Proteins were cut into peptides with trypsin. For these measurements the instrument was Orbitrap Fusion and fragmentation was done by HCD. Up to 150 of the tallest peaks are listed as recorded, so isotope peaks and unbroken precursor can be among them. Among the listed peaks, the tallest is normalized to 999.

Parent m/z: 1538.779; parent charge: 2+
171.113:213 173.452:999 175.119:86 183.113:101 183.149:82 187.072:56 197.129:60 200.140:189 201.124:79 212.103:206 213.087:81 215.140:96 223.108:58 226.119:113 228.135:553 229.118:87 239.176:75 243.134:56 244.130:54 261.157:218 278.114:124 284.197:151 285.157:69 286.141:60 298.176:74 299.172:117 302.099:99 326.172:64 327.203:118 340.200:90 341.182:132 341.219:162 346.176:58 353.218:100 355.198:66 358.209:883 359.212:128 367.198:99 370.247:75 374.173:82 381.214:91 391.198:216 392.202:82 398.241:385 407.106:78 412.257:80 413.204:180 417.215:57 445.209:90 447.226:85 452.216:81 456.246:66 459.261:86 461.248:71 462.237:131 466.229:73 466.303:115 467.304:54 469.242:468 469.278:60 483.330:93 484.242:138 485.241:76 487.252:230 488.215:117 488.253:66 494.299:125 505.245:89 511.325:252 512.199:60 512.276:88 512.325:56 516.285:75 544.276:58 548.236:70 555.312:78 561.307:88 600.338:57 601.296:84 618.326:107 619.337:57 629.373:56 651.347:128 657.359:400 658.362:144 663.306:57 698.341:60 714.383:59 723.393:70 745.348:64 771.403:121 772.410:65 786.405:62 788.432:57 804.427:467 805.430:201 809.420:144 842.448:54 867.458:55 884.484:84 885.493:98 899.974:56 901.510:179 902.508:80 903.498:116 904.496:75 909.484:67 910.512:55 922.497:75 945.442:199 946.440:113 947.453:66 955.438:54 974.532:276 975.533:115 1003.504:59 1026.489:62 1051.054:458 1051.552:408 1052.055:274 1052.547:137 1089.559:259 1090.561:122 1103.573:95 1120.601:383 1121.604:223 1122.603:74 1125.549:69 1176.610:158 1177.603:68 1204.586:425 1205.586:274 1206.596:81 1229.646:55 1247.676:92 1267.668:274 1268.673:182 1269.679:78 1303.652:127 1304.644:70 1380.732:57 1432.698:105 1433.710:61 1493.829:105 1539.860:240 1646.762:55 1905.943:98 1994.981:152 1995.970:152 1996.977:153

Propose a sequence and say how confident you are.
AVLNIYNLAGEQTGTVEVN(deam)DAVFGIEPNK
Match probability: 0.99

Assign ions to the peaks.
y2 = 261.157 | y3 = 358.209 | y4 = 487.252 | y5 = 600.338 | y6 = 657.359 | y7 = 804.427 | y8 = 903.498 | y9 = 974.532 | y10 = 1089.559 | y11 = 1204.586 | y12 = 1303.652 | y13 = 1432.698 | b2 = 171.113 | b3 = 284.197 | b4 = 398.241 | b5 = 511.325 | b7 = 788.432 | b8 = 901.510 | y2-NH3 = 244.130 | y3-H2O = 340.200 | y3-NH3 = 341.182 | y4-H2O = 469.242 | y8-H2O = 885.493 | b4-NH3 = 381.214 | b5-NH3 = 494.299 | b7-NH3 = 771.403 | b8-NH3 = 884.484 | a4 = 370.247 | a5 = 483.330 | internal DAV = 286.141 | internal NLA = 299.172 | internal N(deam)DA = 302.099 | internal VLN = 327.203 | internal LNI = 341.219 | internal NIY = 391.198 | internal FGIE = 447.226 | internal YNLA = 462.237 | internal NIYN = 505.245 | y3 iso1 = 359.212 | internal NIY iso1 = 392.202 | y4 iso1 = 488.253 | b5 iso1 = 512.325 | y6 iso1 = 658.362 | b7-NH3 iso1 = 772.410 | y7 iso1 = 805.430 | b8 iso1 = 902.508 | y8 iso1 = 904.496 | y9 iso1 = 975.533 | y10 iso1 = 1090.561 | y11 iso1 = 1205.586 | y11 iso2 = 1206.596 | y12 iso1 = 1304.644 | y13 iso1 = 1433.710

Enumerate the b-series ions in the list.
b2, b3, b4, b5, b7 and b8.

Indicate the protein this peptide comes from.
Large ribosomal subunit protein uL4 (rplD, Q8RIF6), residues 2 to 30.

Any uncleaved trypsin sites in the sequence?
None present.